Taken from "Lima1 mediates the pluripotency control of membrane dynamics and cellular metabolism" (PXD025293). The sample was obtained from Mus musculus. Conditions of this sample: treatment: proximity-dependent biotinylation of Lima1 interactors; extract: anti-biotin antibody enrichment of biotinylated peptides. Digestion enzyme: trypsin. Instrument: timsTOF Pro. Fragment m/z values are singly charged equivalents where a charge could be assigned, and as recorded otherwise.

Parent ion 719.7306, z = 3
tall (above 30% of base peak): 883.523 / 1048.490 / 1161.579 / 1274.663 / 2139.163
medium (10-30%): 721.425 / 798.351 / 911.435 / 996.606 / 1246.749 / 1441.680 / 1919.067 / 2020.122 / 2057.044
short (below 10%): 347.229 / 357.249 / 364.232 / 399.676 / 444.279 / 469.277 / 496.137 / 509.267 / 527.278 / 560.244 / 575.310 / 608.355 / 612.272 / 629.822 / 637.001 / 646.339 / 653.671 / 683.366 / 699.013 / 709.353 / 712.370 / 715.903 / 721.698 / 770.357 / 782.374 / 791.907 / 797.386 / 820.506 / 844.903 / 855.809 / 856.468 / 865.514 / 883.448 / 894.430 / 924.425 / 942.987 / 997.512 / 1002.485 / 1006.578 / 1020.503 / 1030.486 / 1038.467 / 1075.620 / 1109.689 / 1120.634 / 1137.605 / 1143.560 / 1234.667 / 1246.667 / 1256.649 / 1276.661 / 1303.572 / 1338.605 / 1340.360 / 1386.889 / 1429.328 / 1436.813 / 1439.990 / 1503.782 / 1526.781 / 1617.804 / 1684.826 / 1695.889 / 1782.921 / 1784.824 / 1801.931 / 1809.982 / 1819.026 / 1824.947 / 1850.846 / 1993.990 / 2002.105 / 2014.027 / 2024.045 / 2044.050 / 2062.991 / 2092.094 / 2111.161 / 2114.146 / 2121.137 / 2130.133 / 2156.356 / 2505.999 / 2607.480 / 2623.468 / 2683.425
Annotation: [(357.25, "y3"), (444.28, "y4"), (883.52, "y8"), (996.61, "y9"), (1109.69, "y10"), (1246.75, "y11"), (1919.07, "y17"), (2020.12, "y18"), (612.27, "b6"), (798.35, "b7"), (399.68, "b7²⁺"), (911.44, "b8"), (1048.49, "b9"), (1161.58, "b10"), (1274.66, "b11"), (865.51, "y8-H2O"), (2002.11, "y18-H2O"), (1030.49, "b9-H2O"), (1143.56, "b10-H2O"), (1256.65, "b11-H2O"), (791.91, "b14-H2O²⁺"), (1695.89, "b15-H2O"), (1782.92, "b16-H2O"), (770.36, "a7"), (1020.50, "a9"), (1246.67, "a11"), (364.23, "int(LHL)"), (527.28, "int(PQTLS)")]
Proposed sequence: HTTASNWLHLIPQTLSPLK
Certainty: secure
Calculated mass: 2156.1742 Da; Matched intensity: 52%; Cleavages seen: 10 of 18; From protein: Cytoplasmic dynein 1 heavy chain 1 (Dync1h1, Q9JHU4); Position in protein: 4379-4397; Taxon: Mus musculus; Observed mass: 2156.170 Da; Order not fixed by the main ion series: T3-N6, P12-L15, P17-K19